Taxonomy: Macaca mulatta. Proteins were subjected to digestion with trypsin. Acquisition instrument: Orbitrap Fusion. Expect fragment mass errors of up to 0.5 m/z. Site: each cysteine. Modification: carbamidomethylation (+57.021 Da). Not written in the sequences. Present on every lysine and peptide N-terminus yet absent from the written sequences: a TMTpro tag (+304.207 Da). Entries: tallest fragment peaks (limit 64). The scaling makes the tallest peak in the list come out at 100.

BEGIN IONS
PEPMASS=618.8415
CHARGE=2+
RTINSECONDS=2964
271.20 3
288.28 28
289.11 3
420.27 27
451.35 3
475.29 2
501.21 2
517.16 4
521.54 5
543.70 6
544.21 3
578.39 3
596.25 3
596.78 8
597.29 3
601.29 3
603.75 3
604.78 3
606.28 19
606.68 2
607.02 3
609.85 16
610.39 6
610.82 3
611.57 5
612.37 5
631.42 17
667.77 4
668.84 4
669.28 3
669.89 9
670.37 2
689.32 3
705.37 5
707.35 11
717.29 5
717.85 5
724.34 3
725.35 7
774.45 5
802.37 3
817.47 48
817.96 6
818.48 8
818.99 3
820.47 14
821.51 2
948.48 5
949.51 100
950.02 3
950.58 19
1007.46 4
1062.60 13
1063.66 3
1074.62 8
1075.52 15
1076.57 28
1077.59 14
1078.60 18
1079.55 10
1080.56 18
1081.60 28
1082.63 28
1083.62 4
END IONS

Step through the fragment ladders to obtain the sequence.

For precursor m/z 618.8415 and charge 2+: neutral mass 1235.668 Da.

For the y series, read from the C-terminus and start from water plus a proton (19.018):
y2 288.28: +269.26 = maybe L/I + R; order not shown
y(n) 631.42: +343.14 = an unread stretch
y(n) 817.47: +186.05 = maybe W, or A + D, or E + G, or S + V; order not shown
Gap from the last y ion to MH+: 419.21 = D with the terminal +304.21

b ions in order from the N-terminus, measured from a proton (1.007):
b1 420.27: +419.26 = D with the terminal +304.21
b(n) 606.28: +186.01 = maybe W, or A + D, or E + G, or S + V; order not shown
b(n) 707.35: +101.07 = T
b(n) 820.47: +113.12 = L/I
b(n) 949.51: +129.04 = E
b(n) 1062.60: +113.09 = L/I
Difference between MH+ less water and the last b ion: 156.07 = R

That gives D<186.01>TLELR; these steps do not settle the rest. Leu and Ile weigh the same, so both are written L.

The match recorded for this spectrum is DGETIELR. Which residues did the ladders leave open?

Gap 186.01 -> GE (186.064)
The peptide's calculated mass is 1235.668 Da.

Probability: 0.99
Peak labels: 949.51 is b6, 817.47 is y7, 288.28 is y2, 420.27 is b1, 606.28 is b3, 631.42 is y5, 609.85 is prec-H2O^2, 820.47 is b5, 1062.60 is b7, 707.35 is b4, 578.39 is a3, 802.37 is b5-H2O, 1063.66 is b7+i, 271.20 is y2-NH3, 689.32 is b4-H2O, 821.51 is b5+i